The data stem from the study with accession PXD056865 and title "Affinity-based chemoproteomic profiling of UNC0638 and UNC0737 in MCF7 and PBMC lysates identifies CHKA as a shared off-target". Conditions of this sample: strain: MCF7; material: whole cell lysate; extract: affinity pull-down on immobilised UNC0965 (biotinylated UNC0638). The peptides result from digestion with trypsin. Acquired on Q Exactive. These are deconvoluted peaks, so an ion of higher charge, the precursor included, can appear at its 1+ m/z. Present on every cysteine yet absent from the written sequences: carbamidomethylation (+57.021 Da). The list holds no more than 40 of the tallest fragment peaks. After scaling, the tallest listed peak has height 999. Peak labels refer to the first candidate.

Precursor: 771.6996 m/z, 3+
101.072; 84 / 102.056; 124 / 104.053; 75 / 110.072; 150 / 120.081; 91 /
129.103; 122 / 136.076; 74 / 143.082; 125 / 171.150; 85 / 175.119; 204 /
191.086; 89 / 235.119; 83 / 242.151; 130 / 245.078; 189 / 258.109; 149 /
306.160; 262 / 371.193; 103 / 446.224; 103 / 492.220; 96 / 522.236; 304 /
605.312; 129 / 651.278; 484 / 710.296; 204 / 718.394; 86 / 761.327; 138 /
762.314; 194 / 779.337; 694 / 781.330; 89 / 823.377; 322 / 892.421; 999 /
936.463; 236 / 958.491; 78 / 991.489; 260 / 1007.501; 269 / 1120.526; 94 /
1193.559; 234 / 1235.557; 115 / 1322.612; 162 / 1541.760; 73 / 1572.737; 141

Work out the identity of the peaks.
101.07  Imm-Q
102.06  Imm-E
104.05  Imm-M
110.07  Imm-H
143.08  int. AA
175.12  y1+
191.09  a2+
235.12  int. PH
242.15  int. LQ
245.08  int. DE
258.11  int. QE
306.16  y2+
371.19  int. QEI
492.22  int. PHQE
522.24  y4+
651.28  y5+
710.30  b6+
718.39  int. PHQEIL
761.33  y6-H2O+
762.31  y6-NH3+
779.34  y6+
823.38  b7+
892.42  y7+
936.46  b8+
991.49  y8+
1007.50  b9+
1120.53  y9+
1193.56  b11+
1235.56  y10+
1322.61  b12+

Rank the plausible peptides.
SMPHQEILAADEVLQESEMR (prob. 99%)

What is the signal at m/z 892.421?
m/z 892.421, ion y7+, the last 7 residues (LQESEMR), charge 1+.

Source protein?
Zinc finger protein 148 (ZNF148, Q9UQR1), residues 51 to 70.